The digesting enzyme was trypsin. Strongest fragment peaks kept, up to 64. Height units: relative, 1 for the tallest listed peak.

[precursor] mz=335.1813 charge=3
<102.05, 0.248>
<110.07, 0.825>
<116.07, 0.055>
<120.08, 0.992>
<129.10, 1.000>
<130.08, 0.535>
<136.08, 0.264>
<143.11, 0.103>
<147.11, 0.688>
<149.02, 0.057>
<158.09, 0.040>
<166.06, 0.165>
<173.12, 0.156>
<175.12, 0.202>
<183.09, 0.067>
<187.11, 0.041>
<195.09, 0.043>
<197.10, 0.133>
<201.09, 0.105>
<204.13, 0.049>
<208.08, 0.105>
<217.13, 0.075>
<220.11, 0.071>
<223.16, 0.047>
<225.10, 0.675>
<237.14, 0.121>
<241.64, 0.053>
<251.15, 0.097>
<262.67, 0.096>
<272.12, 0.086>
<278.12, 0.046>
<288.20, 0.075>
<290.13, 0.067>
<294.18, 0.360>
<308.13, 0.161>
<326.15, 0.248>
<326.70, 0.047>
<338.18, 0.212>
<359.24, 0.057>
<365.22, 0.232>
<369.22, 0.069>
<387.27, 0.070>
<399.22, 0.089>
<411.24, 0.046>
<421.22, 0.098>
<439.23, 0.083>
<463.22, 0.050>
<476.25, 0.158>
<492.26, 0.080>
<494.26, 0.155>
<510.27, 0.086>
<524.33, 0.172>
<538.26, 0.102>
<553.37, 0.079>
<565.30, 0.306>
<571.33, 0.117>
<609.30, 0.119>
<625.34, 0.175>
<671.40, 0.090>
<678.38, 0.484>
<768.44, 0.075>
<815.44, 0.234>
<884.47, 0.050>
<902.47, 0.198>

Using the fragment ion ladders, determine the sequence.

Precursor m/z 335.1813 at 3+ works out to 1002.522 Da neutral mass.

y fragments, read from the C-terminus, starting with one water and one proton (19.018):
y1 147.11: +128.09 = K
y2 294.18: +147.07 = F
y3 365.22: +71.04 = A
y4 494.26: +129.04 = E
y5 565.30: +71.04 = A
y6 678.38: +113.08 = L/I
y7 815.44: +137.06 = H
y8 902.47: +87.03 = S
MH+ exceeds the last y ion by 101.06, corresponding to T

b ions read from the N-terminal end; the starting point is a proton (1.007):
b? 326.15: +325.14 = unidentified residues
b? 439.23: +113.08 = L/I
b? 510.27: +71.04 = A

Peptide: TSHLAEAFK | calculated mass: 1002.513 Da. Caveat: nothing in these steps tells L from I.

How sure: high
Peaks accounted for: 102.05 = immonium E, 110.07 = immonium H, 120.08 = immonium F, 147.11 = y1, 197.10 = internal SH-CO, 223.16 = internal HL-CO, 225.10 = internal SH, 251.15 = internal HL, 272.12 = internal AEA, 294.18 = y2, 308.13 = b3-H2O, 326.15 = b3, 338.18 = internal SHL, 365.22 = y3, 399.22 = y7-H2O(2+), 411.24 = a4, 421.22 = b4-H2O, 439.23 = b4, 476.25 = y4-H2O, 492.26 = b5-H2O, 494.26 = y4, 510.27 = b5, 565.30 = y5, 678.38 = y6, 815.44 = y7, 884.47 = y8-H2O, 902.47 = y8